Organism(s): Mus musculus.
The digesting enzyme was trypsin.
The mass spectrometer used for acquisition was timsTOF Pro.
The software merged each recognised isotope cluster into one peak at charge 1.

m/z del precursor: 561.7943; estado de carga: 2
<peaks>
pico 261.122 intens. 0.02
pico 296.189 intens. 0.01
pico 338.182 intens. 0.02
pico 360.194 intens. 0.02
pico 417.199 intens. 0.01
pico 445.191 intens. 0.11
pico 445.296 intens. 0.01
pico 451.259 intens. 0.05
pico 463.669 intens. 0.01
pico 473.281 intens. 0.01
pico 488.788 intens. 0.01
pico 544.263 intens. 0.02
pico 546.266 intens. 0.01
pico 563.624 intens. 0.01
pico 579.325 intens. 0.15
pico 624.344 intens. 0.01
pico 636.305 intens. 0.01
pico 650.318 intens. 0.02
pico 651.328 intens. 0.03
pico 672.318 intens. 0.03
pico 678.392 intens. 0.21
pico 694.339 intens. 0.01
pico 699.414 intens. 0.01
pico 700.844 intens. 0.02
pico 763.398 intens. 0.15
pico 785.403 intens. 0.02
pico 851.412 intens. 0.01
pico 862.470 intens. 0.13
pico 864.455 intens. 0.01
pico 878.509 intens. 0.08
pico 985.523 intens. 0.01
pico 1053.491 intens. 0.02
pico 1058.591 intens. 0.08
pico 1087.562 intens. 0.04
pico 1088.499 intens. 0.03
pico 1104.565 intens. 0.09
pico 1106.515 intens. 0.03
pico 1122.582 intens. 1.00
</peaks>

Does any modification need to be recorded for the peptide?
Yes. To be listed: lactylation on K3.

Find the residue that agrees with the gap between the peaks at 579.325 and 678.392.
The separation is 99.067, consistent with valine (V) at residue mass 99.068.

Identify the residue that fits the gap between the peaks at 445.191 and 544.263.
It works out to 99.072, which fits valine (V) (residue mass 99.068).

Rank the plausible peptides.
{"DEK[Lactyl]VQLYR": "90%"}

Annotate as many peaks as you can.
{"1122.582": "precursor", "678.392": "y5", "579.325": "y4", "445.191": "b3", "878.509": "y6", "672.318": "b5", "544.263": "b4", "785.403": "b6", "338.182": "y2", "417.199": "a3"}

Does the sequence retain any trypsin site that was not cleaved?
None were missed.

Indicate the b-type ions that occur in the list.
b3, b4, b5 and b6.